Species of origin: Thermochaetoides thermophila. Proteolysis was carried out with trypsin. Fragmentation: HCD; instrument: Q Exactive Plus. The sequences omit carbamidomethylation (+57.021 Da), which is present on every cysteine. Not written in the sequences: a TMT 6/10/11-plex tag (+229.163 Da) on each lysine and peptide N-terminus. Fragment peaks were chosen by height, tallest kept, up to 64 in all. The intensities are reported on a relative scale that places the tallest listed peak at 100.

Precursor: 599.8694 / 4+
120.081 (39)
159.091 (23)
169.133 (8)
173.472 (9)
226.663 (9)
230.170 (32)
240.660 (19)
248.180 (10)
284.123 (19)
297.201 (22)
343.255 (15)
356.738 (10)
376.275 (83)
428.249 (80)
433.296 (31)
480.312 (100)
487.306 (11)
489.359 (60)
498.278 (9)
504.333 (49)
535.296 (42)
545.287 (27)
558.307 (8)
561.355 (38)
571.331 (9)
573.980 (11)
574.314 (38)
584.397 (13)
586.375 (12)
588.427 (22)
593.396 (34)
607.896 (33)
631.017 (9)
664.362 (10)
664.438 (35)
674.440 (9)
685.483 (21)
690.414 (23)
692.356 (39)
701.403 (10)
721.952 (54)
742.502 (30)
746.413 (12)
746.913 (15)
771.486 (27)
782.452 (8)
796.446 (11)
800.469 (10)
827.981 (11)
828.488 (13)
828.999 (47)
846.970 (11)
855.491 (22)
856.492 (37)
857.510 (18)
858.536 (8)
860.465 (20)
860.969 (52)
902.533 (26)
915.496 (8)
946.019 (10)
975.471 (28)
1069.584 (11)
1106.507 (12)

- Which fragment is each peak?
  b2 = 480.31 | y1 = 376.28 | b5^2 = 428.25 | y2 = 489.36 | y9^2 = 721.95 | y11^2 = 829.00 | b7^2 = 535.30 | F immonium = 120.08 | b11^2 = 856.49 | y8^2 = 664.44 | b3 = 593.40 | y7^2 = 607.90 | cleaved tag = 230.17 | y5 = 742.50 | y10^2 = 771.49 | y12^2 = 902.53 | b5 = 855.49 | b3^2 = 297.20 | y3 = 588.43 | y4 = 685.48 | b2^2 = 240.66 | b1 = 343.26 | b10^2 M+1 = 828.49 | int(DIK) = 586.38 | b10^2 = 827.98 | b7 = 1069.58 | int(DIKD) = 701.40 | b11^3 = 571.33

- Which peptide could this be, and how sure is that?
  IHLFDVDIKDGPVLK
Confidence in the match: 0.99
Probably mixed in: SNNFPADMWQK [z=3] - y2 = 504.33 | b3 = 545.29 | y3 = 690.41 | b4 = 692.36 | b7 = 975.47 | b8 = 1106.51